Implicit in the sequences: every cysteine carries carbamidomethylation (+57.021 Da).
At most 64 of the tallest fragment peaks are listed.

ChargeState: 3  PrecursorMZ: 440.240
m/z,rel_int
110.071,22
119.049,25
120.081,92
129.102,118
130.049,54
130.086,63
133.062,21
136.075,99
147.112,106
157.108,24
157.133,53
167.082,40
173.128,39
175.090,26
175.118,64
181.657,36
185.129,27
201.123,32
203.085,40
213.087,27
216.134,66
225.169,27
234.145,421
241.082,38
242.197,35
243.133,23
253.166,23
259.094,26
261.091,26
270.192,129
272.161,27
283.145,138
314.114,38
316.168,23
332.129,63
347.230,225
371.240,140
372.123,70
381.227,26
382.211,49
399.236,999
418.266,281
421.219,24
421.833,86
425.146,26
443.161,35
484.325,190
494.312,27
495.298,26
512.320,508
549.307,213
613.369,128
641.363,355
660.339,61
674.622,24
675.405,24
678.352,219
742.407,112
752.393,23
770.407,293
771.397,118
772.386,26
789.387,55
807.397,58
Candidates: {"RLEIEEMALSK": 0.99}
Molecular formula: C56H99N15O19S | Intensity explained: 82% | Backbone bonds with an ion: 9 of 10 | Protein: Chaperone protein ClpB (clpB, P9WPD1) | Protein positions: 422-432 | Measured neutral mass: 1317.698 Da
Peaks accounted for: 129.10 y1-H2O | 130.09 y1-NH3 | 147.11 y1 | 157.13 int. AL-CO | 175.09 int. MA-CO | 185.13 int. AL | 201.12 y4-NH3++ | 203.09 int. MA | 216.13 y2-H2O | 234.15 y2 | 241.08 int. EE-H2O | 242.20 a2 | 243.13 int. LE | 253.17 b2-NH3 | 259.09 int. EE | 261.09 int. EM | 270.19 b2 | 272.16 int. ALS | 316.17 int. MAL | 332.13 int. EMA | 347.23 y3 | 371.24 a3 | 381.23 b3-H2O | 382.21 b3-NH3 | 399.24 b3 | 418.27 y4 | 484.33 a4 | 494.31 b4-H2O | 495.30 b4-NH3 | 512.32 b4 | 549.31 y5 | 613.37 a5 | 641.36 b5 | 660.34 y6-H2O | 678.35 y6 | 742.41 a6 | 752.39 b6-H2O | 770.41 b6 | 789.39 y7-H2O | 807.40 y7

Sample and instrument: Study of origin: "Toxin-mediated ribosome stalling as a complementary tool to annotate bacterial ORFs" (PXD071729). Sample from Mycobacterium tuberculosis H37Rv. Digestion enzyme: trypsin. Acquired on Orbitrap Eclipse.